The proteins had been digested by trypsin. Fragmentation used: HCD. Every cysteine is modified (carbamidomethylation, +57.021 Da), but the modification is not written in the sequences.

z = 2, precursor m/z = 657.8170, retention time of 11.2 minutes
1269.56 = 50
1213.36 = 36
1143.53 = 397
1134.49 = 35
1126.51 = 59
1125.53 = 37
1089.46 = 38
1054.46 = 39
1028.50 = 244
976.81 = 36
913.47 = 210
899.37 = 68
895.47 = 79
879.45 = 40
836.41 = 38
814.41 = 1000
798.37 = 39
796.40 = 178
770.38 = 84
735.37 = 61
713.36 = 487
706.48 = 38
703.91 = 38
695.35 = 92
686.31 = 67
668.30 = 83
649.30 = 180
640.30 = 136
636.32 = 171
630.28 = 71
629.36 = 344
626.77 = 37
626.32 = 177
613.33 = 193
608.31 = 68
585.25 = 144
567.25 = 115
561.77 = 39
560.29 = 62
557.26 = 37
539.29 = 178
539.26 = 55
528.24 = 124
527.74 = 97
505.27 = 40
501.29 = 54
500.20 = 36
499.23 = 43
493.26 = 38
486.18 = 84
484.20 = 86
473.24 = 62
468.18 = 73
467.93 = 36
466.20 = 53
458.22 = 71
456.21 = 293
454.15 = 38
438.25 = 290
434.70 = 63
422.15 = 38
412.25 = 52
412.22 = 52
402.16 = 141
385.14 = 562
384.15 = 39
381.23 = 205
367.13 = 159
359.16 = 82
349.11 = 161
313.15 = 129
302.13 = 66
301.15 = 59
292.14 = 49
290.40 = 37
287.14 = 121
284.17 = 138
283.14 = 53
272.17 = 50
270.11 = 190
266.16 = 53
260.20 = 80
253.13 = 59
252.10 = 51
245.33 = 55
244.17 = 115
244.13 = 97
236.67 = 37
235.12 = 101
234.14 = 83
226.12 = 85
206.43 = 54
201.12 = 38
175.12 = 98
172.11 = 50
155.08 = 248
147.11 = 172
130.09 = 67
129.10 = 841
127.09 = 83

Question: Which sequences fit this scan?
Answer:
1) [Carbamyl]-KDDVTSSTGPHK (0.99)

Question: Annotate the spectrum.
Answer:
814.41: y8
129.10: y1-18
385.14: b3-17
713.36: y7
1143.53: y11
438.25: y4
155.08: int(GP)
1028.50: y10
913.47: y9
381.23: y3
270.11: b2-17
649.30: precursor-17^2
796.40: y8-18
539.29: y5
626.32: y6
147.11: y1
585.25: b5-17
402.16: b3
284.17: y2
287.14: b2
235.12: int(PH)
695.35: y7-18
484.20: b4-17
127.09: int(GP-28)
895.47: y9-18
608.31: y6-18
130.09: y1-17
1126.51: y11-17
266.16: y2-18
172.11: b1
292.14: int(GPH)
384.15: b3-18
201.12: int(VT)
1125.53: y11-18

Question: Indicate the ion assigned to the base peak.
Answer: Ion: y8. m/z: 814.41. Corresponds to the last 8 residues (TSSTGPHK), charge 1+.

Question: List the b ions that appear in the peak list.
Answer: b1, b2 and b3.